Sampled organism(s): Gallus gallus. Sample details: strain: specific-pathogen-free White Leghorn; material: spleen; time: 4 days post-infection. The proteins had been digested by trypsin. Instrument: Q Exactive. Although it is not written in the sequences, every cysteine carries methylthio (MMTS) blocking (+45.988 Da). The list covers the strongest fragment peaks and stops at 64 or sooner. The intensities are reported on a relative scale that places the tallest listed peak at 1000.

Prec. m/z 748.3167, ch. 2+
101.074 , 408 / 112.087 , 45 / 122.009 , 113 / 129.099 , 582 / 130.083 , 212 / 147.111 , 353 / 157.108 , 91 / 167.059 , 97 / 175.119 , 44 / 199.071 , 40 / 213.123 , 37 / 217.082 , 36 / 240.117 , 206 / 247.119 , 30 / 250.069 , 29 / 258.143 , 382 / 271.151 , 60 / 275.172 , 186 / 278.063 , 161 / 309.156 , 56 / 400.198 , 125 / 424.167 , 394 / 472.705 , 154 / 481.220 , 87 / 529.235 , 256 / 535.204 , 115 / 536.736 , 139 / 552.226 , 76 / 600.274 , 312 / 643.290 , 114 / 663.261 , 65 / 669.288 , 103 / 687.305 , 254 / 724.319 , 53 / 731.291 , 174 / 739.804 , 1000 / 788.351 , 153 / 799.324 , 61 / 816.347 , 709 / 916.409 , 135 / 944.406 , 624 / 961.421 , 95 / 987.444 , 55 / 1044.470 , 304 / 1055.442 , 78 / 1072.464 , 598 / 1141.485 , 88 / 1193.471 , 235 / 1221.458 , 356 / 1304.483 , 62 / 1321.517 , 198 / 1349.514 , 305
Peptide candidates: {"RNEEASEQQCQK": 0.99}
Chemical formula: C56H94N20O24S2
Bonds covered: 10 of 11
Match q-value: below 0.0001
Organism: Gallus gallus
Measured neutral mass: 1494.619 Da
Fragment annotation:
p-NH3^2+ 739.80
b7 816.35
b8 944.41
b9 1072.46
y3 424.17
y2-NH3 258.14
b10 1221.46
y1 147.11
b5 600.27
b11 1349.51
a9 1044.47
b4 529.24
b6 687.31
a10 1193.47
y11-H2O 1321.52
y2 275.17
int QC 278.06
b8^2+ 472.71
a7 788.35
b9^2+ 536.74
a8 916.41
b3 400.20
y4-NH3 535.20
b6-H2O 669.29
b9-NH3 1055.44
y4 552.23
y5-NH3 663.26
b7-NH3 799.32
b2 271.15
immonium R-NH3 112.09
int SE-H2O 199.07
int SE 217.08
int QC-CO 250.07